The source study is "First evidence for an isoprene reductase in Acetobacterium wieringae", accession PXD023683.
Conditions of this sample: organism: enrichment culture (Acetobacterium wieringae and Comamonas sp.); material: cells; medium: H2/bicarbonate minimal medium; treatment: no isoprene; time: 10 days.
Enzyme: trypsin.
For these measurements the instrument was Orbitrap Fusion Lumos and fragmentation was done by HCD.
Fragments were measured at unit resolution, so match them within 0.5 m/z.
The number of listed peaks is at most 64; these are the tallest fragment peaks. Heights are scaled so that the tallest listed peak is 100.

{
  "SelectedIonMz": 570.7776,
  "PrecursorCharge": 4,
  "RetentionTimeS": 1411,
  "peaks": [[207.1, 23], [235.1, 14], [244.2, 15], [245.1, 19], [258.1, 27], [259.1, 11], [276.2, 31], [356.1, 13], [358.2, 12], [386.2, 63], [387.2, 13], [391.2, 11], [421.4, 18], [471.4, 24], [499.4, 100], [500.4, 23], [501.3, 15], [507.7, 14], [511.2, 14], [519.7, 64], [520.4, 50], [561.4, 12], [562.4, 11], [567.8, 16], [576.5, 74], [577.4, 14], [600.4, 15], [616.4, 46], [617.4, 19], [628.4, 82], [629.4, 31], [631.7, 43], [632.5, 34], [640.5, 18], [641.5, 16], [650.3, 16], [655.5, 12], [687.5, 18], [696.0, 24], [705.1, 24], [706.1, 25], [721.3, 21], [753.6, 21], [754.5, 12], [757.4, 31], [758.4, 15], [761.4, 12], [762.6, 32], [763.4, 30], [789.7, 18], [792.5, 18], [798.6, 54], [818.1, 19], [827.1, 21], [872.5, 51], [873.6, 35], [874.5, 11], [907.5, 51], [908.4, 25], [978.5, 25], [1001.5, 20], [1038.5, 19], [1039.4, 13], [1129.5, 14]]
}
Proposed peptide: RGTALEEDEQLGNNHPKDEK (0.99)
Modified residues: none | Molecular formula: C93H150N30O37 | Mass error: +1.5 ppm | Intensity explained: 53% | Backbone bonds with an ion: 12 of 19 | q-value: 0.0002 | Precursor neutral mass: 2279.081 Da
Peaks accounted for: {"b5": 499.4, "b6": 628.4, "y10^2": 576.5, "b4": 386.2, "b8": 872.5, "y5": 616.4, "b8 iso1": 873.6, "y13^2": 762.6, "b6 iso1": 629.4, "y2": 276.2, "b7": 757.4, "y12-18^2": 696.0, "y12^2": 705.1, "a5": 471.4, "b5 iso1": 500.4, "y14^2": 827.1, "y13-18^2 or y6": 753.6, "b9": 1001.5, "y9": 1038.5, "y5 iso1": 617.4, "y11^2": 640.5, "b12^2": 650.3, "a6": 600.4, "b7 iso1": 758.4, "b10": 1129.5, "b4 iso1": 387.2, "y9 iso1": 1039.4, "a4": 358.2, "y3": 391.2}